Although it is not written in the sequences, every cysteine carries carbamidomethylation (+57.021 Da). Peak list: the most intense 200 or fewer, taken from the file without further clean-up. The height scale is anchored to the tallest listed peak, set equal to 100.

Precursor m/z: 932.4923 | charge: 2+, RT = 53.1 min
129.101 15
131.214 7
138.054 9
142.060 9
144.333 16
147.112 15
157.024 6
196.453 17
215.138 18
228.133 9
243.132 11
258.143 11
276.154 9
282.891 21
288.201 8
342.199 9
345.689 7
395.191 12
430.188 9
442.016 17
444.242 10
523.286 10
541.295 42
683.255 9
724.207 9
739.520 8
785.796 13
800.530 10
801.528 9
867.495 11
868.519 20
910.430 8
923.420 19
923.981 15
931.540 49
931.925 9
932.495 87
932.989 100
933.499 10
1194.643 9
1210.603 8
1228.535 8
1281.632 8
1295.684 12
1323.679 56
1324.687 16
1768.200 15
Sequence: ELVQIAGRPTEEPPAEK
Confidence: confident
PTMs: none
Molecular formula: C81H134N22O28
Mass error: -2.0 ppm
Explained intensity: 38%
From protein: Protein phosphatase 1G (PPM1G, A0A671YMP4)
Position in protein: 110-126
Protein's organism: Sparus aurata
Assigned peaks: y1-H2O (129.101), y1 (147.112), a2 (215.138), int. VQ (228.133), b2 (243.132), y2-H2O (258.143), y2 (276.154), b3 (342.199), int. EPPA (395.191), y4 (444.242), y5-H2O (523.286), y5 (541.295), b8 (867.495), parent-NH3^2 (923.981), b11 (1194.643), y11 (1210.603), y12 (1281.632), a12 (1295.684), b12 (1323.679), b12 13C (1324.687)

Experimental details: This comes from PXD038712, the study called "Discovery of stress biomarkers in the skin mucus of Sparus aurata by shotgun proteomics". Taxon: Sparus aurata. Sample conditions: material: skin mucus; treatment: hypoxia. Protein digestion was performed with trypsin. Instrument | Q Exactive.